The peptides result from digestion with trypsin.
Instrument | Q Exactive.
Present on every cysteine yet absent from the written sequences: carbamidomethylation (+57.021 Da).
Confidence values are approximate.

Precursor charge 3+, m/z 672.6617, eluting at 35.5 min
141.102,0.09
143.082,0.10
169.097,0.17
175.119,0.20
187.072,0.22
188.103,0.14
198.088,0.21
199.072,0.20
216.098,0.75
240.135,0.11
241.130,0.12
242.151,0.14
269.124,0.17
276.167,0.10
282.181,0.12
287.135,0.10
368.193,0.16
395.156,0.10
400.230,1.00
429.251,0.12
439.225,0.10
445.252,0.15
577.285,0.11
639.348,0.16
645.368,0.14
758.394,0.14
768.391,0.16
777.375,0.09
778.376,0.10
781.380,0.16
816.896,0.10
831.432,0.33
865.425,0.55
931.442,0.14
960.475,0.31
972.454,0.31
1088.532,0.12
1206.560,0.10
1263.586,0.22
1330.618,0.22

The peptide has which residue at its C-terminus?
It is arginine (R).

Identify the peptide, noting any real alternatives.
NTAPAAQVGPHPSWSDPQR [confident]

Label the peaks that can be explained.
mz,ion
141.102,internal-AP-28
143.082,internal-AA
169.097,internal-AP
175.119,y1
188.103,a2
198.088,b2-18
199.072,b2-17
216.098,b2
240.135,internal-APA
269.124,b3-18
287.135,b3
368.193,internal-PAAQ
400.230,y3
577.285,y16^3
781.380,y14^2
816.896,y15^2
865.425,y16^2
972.454,y8
1206.560,y10
1263.586,y11